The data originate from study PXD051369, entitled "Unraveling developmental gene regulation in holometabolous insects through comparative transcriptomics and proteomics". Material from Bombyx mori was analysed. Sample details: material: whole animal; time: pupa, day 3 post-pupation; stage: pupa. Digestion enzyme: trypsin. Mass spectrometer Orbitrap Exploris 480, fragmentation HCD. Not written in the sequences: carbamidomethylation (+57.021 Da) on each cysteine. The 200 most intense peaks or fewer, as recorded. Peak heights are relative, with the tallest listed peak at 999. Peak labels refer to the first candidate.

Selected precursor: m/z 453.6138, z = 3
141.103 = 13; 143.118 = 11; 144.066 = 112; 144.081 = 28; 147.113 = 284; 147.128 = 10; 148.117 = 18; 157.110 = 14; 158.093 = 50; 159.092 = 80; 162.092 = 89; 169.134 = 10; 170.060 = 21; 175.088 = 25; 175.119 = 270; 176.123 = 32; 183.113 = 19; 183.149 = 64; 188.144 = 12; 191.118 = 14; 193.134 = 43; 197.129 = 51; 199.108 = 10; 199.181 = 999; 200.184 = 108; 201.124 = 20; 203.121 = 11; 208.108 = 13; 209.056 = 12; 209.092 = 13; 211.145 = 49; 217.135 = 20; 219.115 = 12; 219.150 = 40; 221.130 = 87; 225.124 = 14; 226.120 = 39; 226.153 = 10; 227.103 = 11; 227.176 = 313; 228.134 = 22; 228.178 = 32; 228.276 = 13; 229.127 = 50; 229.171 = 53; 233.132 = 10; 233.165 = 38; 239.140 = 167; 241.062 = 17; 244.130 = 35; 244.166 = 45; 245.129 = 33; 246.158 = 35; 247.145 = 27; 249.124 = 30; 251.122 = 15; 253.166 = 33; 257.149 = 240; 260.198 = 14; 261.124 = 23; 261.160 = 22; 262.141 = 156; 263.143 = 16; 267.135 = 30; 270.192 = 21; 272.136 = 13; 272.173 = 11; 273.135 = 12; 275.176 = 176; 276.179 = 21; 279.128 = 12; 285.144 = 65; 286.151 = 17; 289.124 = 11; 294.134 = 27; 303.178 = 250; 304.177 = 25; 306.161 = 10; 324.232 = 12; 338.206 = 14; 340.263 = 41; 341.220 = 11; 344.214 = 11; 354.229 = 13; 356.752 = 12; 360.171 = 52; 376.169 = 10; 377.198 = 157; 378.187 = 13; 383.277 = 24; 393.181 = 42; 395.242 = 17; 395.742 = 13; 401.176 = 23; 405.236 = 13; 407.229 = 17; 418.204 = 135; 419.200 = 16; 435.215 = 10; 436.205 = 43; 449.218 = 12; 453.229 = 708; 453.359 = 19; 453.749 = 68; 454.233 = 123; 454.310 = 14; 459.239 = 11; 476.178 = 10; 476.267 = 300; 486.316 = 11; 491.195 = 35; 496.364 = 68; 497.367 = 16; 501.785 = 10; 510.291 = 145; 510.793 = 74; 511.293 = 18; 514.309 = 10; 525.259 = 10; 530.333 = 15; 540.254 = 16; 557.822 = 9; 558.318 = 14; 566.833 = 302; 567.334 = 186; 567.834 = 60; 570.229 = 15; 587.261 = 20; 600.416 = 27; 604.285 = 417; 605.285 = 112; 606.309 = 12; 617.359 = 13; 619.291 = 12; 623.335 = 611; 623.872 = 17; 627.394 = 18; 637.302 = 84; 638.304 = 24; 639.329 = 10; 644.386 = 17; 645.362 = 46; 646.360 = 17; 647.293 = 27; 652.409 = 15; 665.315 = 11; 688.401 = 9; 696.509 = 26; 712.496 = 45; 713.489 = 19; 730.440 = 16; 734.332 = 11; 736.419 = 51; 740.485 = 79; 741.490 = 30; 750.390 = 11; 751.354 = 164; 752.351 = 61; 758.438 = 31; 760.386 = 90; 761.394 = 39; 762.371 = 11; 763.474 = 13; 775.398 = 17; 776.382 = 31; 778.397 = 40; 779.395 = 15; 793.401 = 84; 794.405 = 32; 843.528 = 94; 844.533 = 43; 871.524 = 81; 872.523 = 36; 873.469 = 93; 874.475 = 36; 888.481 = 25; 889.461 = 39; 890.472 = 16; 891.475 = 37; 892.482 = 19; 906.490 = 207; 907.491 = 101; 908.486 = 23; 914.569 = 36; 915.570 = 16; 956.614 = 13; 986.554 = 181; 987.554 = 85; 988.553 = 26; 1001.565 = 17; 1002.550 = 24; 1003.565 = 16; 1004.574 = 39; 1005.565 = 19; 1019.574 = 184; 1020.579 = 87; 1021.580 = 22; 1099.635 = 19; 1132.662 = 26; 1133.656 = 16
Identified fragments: 147.113 (y1), 148.117 (y1+i), 199.181 (a2), 200.184 (a2+i), 227.176 (b2), 228.178 (b2+i), 244.130 (y2-H2O), 262.141 (y2), 263.143 (y2+i), 340.263 (b3), 376.169 (internal-PFM), 383.277 (internal-LIR), 393.181 (y3), 491.195 (internal-PFMD), 496.364 (internal-LLIR), 497.367 (internal-LLIR+i), 510.291 (y8^2), 510.793 (y8^2+i), 511.293 (y8^2+2i), 540.254 (y4), 557.822 (y9-H2O^2), 558.318 (y9-NH3^2), 566.833 (y9^2), 567.334 (y9^2+i), 567.834 (y9^2+2i), 619.291 (y5-H2O), 637.302 (y5), 638.304 (y5+i), 775.398 (y6-H2O), 776.382 (y6-NH3), 793.401 (y6), 794.405 (y6+i), 888.481 (y7-H2O), 889.461 (y7-NH3), 890.472 (y7-NH3+i), 906.490 (y7), 907.491 (y7+i), 908.486 (y7+2i), 1001.565 (y8-H2O), 1002.550 (y8-NH3), 1019.574 (y8), 1020.579 (y8+i), 1021.580 (y8+2i), 1132.662 (y9)
Interpretation: LILLIRPFMDK - 99%
Mods: none; Molecular formula: C65H111N15O14S; Calculated monoisotopic mass: 1357.8156 Da; Precursor mass error: +2.9 ppm; Bond coverage: 9 of 10; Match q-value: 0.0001